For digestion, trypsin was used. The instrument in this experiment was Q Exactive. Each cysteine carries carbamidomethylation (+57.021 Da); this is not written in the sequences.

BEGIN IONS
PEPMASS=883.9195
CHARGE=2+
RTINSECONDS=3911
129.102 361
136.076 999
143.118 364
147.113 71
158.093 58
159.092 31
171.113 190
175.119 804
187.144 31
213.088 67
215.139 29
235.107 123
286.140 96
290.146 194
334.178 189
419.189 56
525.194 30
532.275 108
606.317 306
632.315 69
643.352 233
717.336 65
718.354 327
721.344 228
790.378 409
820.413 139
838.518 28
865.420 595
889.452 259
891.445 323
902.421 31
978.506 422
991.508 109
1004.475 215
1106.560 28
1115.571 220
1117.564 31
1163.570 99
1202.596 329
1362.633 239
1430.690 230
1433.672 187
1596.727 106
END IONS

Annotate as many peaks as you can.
{"y1": 175.119, "y2": 290.146, "y3": 419.189, "y4": 532.275, "y5": 718.354, "y6": 865.420, "y7": 978.506, "y8": 1115.571, "y9": 1202.596, "y10": 1362.633, "y11": 1433.672, "y11^2+": 717.336, "y12": 1596.727, "b2": 171.113, "b3": 334.178, "b8": 902.421, "y1-NH3": 158.093, "a2": 143.118, "internal YA": 235.107, "Imm-Y": 136.076, "Imm-W": 159.092}

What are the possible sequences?
AVYACSHLFWLEDR [near certain, 99%]

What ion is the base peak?
m/z 136.076: Imm-Y, the immonium ion of tyrosine.

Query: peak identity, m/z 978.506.
m/z 978.506 is due to y7, that is, the last 7 residues (LFWLEDR), charge 1+.